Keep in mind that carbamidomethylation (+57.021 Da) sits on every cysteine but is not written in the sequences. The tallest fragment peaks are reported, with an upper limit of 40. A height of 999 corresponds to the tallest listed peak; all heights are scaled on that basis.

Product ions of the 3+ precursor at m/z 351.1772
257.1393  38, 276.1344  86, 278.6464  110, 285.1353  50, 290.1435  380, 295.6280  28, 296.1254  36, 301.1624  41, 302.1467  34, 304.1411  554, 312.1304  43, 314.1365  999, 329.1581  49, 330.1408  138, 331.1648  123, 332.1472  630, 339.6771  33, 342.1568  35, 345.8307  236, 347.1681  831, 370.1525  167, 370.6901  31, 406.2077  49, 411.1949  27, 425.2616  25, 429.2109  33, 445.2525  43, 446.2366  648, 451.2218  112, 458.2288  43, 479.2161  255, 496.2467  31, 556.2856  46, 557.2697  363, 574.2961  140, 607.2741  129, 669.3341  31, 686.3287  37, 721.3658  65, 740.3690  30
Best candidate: HGHFQVNGR (probable)
Mods: none; Calculated mass: 1050.5108 Da; Protein match: Small ribosomal subunit protein uS4A (rpsD1, Q1D749); Protein positions: 122-130; Taxon: Myxococcus xanthus; Observed mass: 1050.510 Da
Assignments: b3-H2O 314.1365, b3 332.1472, b5^2+ 304.1411, b4 479.2161, b5 607.2741, a4 451.2218, y5-NH3^2+ 278.6464, FQ internal 276.1344, HF internal 285.1353, y3-NH3 329.1581, y5-NH3 556.2856, y4 445.2525, HF-CO internal 257.1393, GHF internal 342.1568, b5-NH3^2+ 295.6280

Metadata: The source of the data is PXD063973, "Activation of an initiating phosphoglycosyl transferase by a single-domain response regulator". Species sampled: Myxococcus xanthus DK 1622. The sample: strain: DK1622 background; material: cells. Proteins were subjected to digestion with trypsin. Instrument used: Orbitrap Exploris 480. Fragmentation used: HCD.